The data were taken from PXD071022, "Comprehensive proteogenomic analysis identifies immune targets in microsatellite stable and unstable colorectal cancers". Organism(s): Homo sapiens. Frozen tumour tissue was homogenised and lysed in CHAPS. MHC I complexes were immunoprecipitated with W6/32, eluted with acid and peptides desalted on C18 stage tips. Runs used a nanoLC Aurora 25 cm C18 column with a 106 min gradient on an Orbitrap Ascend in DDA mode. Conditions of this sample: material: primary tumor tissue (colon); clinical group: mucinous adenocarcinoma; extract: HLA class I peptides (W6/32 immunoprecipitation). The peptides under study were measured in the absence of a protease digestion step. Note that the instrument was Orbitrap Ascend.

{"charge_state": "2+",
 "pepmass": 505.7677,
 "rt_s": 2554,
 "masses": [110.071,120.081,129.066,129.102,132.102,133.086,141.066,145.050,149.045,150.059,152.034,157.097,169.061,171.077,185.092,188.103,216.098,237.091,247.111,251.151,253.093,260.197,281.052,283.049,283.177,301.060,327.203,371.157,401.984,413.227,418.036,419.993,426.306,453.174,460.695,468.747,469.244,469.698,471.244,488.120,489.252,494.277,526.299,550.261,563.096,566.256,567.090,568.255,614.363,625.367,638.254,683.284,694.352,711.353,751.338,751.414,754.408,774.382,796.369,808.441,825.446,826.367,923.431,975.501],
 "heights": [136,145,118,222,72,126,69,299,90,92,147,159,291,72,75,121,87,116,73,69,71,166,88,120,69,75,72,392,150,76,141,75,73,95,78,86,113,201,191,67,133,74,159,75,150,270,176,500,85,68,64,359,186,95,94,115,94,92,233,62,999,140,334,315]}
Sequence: GQAEDHLKL, confident, 99%
PTMs: none
Theoretical neutral mass: 1009.5193 Da
Precursor mass error: +1.6 ppm
Bond coverage: 6 of 8
Protein: MAP7 domain-containing protein 3 (MAP7D3, Q8IWC1)
Species: Homo sapiens
Identified fragments: 825.446 (y7+) | 169.061 (b2-NH3+) | 260.197 (y2+) | 110.071 (imm H) | 453.174 (int AEDH) | 751.338 (b7+) | 754.408 (y6+) | 468.747 (y8-NH3++) | 413.227 (y7++) | 132.102 (y1+) | 625.367 (y5+) | 638.254 (b6+)
Further peaks fit a co-eluting peptide: SPDAKFQSM/2 at m/z 505.74, with 150.059 (y1+) | 185.092 (b2+) | 237.091 (y2+) | 371.157 (b4+) | 711.353 (y6+) | 774.382 (b7+) | 923.431 (y8+)